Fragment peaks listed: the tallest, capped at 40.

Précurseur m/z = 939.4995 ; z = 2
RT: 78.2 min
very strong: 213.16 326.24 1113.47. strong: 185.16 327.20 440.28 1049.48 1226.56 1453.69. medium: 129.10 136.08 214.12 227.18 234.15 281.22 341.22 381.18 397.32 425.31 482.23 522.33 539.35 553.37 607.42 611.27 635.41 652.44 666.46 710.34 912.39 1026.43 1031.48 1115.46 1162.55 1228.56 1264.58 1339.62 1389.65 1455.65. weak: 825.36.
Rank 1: VLLVNLISNSDVETM(ox)SK
Probability correct: 99%
Mods: oxidation on M15
Theoretical neutral mass: 1876.9816 Da
Precursor error: +1.5 ppm
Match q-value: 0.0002
Order not fixed by the main ion series: V1-L2, S8-S10, S16-K17
Labelled peaks: 234.15 [y2] | 381.18 [y3] | 482.23 [y4] | 611.27 [y5] | 710.34 [y6] | 825.36 [y7] | 1113.47 [y10] | 1226.56 [y11] | 1453.69 [y13] | 213.16 [b2] | 326.24 [b3] | 425.31 [b4] | 539.35 [b5] | 652.44 [b6] | 129.10 [y1-H2O] | 1049.48 [y10-CH4SO] | 1162.55 [y11-CH4SO] | 522.33 [b5-NH3] | 635.41 [b6-NH3] | 185.16 [a2] | 397.32 [a4] | 214.12 [internal-VN] | 227.18 [internal-LL] | 327.20 [internal-LVN] | 341.22 [internal-NLI] | 440.28 [internal-LLVN]

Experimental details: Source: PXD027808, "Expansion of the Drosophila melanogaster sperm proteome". The sample analysed here came from Drosophila melanogaster. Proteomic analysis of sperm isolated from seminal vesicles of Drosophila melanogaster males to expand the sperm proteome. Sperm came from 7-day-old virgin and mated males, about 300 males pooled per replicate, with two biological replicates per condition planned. Experimental condition: strain: w1118; material: sperm from seminal vesicles; time: 7 days old; medium: cornmeal medium. Protease for the digest: trypsin. Instrument: Q Exactive.